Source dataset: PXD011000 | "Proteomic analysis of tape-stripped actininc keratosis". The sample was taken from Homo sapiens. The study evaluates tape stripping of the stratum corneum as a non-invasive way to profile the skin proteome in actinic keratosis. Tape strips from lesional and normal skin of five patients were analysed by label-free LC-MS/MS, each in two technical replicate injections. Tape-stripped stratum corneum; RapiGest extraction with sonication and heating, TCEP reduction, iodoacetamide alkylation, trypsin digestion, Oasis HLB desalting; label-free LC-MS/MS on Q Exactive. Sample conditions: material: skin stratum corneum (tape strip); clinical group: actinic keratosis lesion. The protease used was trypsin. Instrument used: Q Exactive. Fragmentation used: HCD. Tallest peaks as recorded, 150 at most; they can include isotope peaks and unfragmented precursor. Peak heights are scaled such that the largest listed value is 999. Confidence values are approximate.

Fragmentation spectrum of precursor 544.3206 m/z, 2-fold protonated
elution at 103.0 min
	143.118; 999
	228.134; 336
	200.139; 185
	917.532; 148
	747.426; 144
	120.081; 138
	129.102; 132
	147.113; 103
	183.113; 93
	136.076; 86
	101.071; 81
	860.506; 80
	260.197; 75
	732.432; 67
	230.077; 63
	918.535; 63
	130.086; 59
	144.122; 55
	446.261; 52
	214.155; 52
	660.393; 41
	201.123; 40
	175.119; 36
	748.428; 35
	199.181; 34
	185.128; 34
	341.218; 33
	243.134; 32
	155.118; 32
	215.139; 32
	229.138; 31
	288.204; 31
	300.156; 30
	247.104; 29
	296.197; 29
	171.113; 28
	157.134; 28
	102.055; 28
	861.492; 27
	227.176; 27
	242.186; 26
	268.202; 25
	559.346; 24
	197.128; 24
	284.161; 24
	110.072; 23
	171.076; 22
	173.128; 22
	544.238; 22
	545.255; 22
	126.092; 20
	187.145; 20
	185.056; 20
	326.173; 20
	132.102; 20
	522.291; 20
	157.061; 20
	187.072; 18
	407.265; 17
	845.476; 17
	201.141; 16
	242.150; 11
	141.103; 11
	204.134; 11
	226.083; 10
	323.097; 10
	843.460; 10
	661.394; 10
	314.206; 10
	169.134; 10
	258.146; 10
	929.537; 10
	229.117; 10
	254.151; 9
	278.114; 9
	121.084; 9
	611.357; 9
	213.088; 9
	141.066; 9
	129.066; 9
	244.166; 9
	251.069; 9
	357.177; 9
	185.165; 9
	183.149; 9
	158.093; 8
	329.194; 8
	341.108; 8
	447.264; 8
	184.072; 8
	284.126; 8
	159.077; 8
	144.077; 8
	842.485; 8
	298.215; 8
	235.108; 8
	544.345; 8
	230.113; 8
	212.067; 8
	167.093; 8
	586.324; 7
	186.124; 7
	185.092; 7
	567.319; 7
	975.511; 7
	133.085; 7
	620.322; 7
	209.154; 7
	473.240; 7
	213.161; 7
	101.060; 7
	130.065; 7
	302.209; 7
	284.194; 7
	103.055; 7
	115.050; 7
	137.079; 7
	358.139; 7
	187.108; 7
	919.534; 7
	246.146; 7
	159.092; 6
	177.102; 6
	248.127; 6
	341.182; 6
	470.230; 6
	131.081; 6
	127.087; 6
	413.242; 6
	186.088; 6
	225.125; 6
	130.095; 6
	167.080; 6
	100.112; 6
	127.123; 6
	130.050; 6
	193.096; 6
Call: (cam)-LGLSTLGELK
Match probability: 0.85
Molecular formula: C48H86N12O16 | Explained intensity: 65% | Taxon: Homo sapiens | Order taken from the database: G7-E8
Peak assignments: [(102.055, "imm(E)"), (129.102, "y1-H2O"), (130.086, "y1-NH3"), (143.118, "a1"), (144.122, "a1+i"), (147.113, "y1"), (159.077, "internal GE-CO"), (171.113, "b1"), (173.128, "internal LS-CO"), (183.113, "internal LS-H2O"), (187.072, "internal GE"), (187.145, "internal TL-CO"), (197.128, "internal TL-H2O"), (200.139, "a2"), (201.123, "internal LS"), (201.141, "a2+i"), (215.139, "internal TL"), (225.125, "internal EL-H2O"), (228.134, "b2"), (229.138, "b2+i"), (242.186, "y2-H2O"), (243.134, "internal EL"), (258.146, "internal GLS"), (260.197, "y2"), (300.156, "internal LGE"), (341.218, "b3"), (413.242, "internal LGEL"), (446.261, "y4"), (447.264, "y4+i"), (559.346, "y5"), (660.393, "y6"), (661.394, "y6+i"), (747.426, "y7"), (748.428, "y7+i"), (860.506, "y8"), (917.532, "y9"), (918.535, "y9+i"), (919.534, "y9+2i")]